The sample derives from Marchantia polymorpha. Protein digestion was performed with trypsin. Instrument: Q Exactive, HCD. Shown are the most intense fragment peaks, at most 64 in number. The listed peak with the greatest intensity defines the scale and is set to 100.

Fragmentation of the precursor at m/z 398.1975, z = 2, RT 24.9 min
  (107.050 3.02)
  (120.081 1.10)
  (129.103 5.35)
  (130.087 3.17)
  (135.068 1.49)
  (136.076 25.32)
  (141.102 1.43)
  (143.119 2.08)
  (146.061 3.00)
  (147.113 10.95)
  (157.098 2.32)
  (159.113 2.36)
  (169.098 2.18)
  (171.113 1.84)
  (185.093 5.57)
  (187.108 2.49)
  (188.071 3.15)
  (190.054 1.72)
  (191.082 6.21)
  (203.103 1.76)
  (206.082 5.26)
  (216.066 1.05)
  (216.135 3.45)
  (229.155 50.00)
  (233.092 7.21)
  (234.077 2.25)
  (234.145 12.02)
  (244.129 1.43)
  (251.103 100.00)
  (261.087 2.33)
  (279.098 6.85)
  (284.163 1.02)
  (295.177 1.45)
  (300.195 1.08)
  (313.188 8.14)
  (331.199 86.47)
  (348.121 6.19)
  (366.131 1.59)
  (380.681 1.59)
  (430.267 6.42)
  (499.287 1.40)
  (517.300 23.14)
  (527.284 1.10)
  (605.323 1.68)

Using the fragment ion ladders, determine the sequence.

Precursor m/z 398.1975 at 2+ works out to 794.380 Da neutral mass.

y ladder, read from the C-terminal end, beginning with water plus a proton (19.018):
y1 147.113: +128.095 = K
y2 234.145: +87.032 = S
y3 331.199: +97.054 = P
y4 430.267: +99.068 = V
y5 517.300: +87.033 = S
Going from the last y ion to the whole peptide (MH+): 278.09 = a mass that would fit D + Y, or M + M(+15.99)

With a proton (1.007) as the starting point, the b ladder from the N-terminus reads:
b2 279.098: +278.091 = a mass that would fit D + Y, or F + M, or M + M(+15.99)
b3 366.131: +87.033 = S

That gives <gap 278.091>SVPSK; these steps do not settle the rest.

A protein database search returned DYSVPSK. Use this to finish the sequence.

278.091 Da is DY, whose residues add up to 278.090.
The peptide's calculated mass is 794.381 Da.

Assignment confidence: very high
Matched peaks: a2 (251.103), y3 (331.199), Y immonium (136.076), y5 (517.300), y2 (234.145), y1 (147.113), y3-H2O (313.188), b2 (279.098), y4 (430.267), b3-H2O (348.121), int. PS (185.093), y1-H2O (129.103), y2-H2O (216.135), y1-NH3 (130.087), int. SV (187.108), int. SV-CO (159.113), b2-H2O (261.087), int. PS-CO (157.098), int. SV-H2O (169.098), b3 (366.131), y5-H2O (499.287), int. SVP (284.163)